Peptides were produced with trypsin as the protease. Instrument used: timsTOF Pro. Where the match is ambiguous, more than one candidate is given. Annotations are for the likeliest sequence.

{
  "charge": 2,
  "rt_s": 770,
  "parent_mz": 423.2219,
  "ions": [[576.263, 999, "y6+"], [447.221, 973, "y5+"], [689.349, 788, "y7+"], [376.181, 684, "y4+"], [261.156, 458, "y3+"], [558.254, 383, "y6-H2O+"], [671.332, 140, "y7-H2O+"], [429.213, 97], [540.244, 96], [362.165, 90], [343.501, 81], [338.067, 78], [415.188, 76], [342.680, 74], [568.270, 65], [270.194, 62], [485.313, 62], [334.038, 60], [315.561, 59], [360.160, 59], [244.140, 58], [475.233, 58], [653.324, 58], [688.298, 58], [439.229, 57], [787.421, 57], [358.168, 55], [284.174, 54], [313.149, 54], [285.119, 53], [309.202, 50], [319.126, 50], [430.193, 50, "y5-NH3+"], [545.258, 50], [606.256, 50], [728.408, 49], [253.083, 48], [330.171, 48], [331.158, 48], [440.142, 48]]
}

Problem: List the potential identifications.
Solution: GVLEAN[Deamidated]GGK 0.99

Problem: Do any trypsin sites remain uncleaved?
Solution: Zero.

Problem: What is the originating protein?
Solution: Small ribosomal subunit protein bS6 (rpsF, Q57ER2), residues 28 to 36.